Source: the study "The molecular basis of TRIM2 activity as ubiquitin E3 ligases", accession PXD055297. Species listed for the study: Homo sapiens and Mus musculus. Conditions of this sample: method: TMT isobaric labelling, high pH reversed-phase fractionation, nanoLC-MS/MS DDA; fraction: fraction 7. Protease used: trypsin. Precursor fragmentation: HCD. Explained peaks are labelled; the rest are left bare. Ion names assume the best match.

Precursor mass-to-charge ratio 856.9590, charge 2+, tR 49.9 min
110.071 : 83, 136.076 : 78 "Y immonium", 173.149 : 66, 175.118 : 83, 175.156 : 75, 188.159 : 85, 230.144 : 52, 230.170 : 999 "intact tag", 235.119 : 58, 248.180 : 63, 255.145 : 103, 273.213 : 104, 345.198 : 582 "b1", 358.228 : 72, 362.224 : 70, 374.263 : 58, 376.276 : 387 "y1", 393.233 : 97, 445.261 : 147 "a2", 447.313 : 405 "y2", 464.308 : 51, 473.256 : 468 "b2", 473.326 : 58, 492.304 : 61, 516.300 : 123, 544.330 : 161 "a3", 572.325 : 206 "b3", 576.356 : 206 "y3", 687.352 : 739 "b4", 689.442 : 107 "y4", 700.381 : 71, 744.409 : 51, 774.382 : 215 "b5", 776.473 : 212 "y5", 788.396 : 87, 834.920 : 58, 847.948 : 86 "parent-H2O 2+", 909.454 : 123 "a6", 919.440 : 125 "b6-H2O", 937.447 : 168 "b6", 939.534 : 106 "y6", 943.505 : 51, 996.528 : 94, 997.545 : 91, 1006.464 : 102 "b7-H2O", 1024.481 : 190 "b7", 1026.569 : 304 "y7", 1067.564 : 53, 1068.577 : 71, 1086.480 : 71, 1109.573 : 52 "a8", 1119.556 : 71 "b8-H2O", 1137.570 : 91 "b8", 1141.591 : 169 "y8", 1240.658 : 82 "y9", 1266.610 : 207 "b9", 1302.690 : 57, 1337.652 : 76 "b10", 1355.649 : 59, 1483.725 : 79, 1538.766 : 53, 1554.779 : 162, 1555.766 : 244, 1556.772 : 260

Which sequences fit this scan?
[TMT6plex]-DQVDSYSLEAK[TMT6plex] - 99%

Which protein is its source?
Echinoderm microtubule-associated protein-like 1 (EML1, O00423, Homo sapiens), residues 203 to 213 (other genes whose proteins hold it: 1).

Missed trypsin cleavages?
It has none.